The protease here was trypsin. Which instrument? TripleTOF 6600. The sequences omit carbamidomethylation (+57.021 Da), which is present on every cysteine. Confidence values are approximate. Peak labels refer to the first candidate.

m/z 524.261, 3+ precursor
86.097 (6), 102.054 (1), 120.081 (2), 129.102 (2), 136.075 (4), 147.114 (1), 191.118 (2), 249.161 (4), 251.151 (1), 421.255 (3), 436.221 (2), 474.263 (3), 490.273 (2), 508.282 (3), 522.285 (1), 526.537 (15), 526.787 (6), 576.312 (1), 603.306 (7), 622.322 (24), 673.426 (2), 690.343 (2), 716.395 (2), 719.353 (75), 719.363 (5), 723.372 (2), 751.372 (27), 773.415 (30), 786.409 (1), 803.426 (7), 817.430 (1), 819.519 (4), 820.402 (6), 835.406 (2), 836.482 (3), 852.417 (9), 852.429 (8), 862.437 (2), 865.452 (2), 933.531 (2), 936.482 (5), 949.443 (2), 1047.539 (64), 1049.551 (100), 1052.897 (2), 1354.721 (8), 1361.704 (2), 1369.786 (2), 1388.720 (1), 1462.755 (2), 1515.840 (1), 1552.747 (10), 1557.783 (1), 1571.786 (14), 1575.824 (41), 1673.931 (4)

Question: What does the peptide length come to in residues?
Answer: 14 amino acid residues.

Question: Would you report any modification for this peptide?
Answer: No, none to report.

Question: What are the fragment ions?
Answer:
ion	m/z
imm L/I	86.10
imm E	102.05
y1-H2O	129.10
y1	147.11
b2	251.15
b4	421.26
y4	436.22
b5-H2O	490.27
b5	508.28
b6	622.32
y6	719.35
a7	723.37
b7	751.37
y7	820.40
b8	852.42
y8	949.44

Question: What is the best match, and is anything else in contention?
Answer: HIGLSNETPWGTMK
Probability correct: 0.99

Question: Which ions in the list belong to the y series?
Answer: y1, y4, y6, y7 and y8.

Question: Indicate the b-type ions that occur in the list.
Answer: b2, b4, b5, b6, b7 and b8.

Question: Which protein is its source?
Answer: Protein tas (tas, A0A5E6MTH5), residues 175 to 188; the same sequence is also encoded elsewhere (other genes: 18).